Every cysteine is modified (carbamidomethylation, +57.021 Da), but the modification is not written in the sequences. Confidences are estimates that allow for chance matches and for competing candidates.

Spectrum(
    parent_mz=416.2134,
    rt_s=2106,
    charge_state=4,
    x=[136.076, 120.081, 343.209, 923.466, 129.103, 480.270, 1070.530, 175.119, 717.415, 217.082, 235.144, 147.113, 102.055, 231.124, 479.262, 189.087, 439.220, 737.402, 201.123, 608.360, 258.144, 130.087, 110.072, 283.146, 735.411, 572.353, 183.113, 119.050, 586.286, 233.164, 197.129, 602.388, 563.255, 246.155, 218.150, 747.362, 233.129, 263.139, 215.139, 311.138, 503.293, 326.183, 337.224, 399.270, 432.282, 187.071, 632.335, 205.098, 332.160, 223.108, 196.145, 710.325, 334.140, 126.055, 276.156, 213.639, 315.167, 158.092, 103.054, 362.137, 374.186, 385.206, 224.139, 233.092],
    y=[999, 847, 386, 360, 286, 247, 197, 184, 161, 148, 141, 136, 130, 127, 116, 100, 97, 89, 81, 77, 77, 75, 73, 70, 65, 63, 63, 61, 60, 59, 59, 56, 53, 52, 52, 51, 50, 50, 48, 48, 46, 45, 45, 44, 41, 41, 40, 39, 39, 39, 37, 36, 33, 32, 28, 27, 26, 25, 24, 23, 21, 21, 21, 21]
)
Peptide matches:
1) VYSEIFGEEKHPAR (confidence 99%)
Elemental formula: C75H112N20O23; Calculated monoisotopic mass: 1660.8209 Da; Mass error: +2.1 ppm; Backbone bonds with an ion: 9 of 13; Neutral mass: 1660.824 Da
Fragment matches: immonium Y at 136.076, immonium F at 120.081, y3 at 343.209, y8 at 923.466, y4 at 480.270, y9 at 1070.530, y1 at 175.119, int. SE at 217.082, a2 at 235.144, immonium E at 102.055, int. SE-28 at 189.087, y6 at 737.402, y5 at 608.360, int. EK at 258.144, immonium H at 110.072, y2 at 246.155, b2 at 263.139, y3-17 at 326.183, int. GE at 187.071, int. FG at 205.098, b3-18 at 332.160, int. FGE at 334.140, y1-17 at 158.092

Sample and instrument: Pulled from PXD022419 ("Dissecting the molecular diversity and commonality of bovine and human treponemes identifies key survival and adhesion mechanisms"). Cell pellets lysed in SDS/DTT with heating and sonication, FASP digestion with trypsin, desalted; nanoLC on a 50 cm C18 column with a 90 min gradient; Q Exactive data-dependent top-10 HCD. Sample conditions: organism: Treponema pedis; material: cell pellet. The proteins underwent trypsin digestion. MS used: Q Exactive.